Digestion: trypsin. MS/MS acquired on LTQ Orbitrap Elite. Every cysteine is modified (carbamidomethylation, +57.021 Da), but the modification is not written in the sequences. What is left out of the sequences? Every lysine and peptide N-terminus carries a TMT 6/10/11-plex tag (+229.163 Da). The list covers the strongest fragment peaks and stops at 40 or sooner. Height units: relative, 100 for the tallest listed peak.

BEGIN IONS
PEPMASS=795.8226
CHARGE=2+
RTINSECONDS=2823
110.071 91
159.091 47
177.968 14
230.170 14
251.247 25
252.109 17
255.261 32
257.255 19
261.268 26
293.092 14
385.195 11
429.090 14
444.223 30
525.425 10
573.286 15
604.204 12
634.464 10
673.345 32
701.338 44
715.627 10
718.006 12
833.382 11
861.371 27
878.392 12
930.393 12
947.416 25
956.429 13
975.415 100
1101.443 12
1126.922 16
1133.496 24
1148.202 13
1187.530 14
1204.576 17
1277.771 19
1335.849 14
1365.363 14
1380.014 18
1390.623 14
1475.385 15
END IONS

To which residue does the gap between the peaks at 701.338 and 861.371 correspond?
A gap of 160.033 fits cysteine (C) with carbamidomethylation, residue mass 160.031.

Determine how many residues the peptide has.
Its length is 11 residues.

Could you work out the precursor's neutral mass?
Using (m/z − 1.00728) × 2, the mass is 1589.631 Da.

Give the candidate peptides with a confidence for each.
DGNGQCNWHNC, 0.95

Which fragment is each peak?
- imm H, 110.071
- imm W, 159.091
- tag ion, 230.170
- y2, 293.092
- b4, 573.286
- a5, 673.345
- b5, 701.338
- a6, 833.382
- b6, 861.371
- a7, 947.416
- b7, 975.415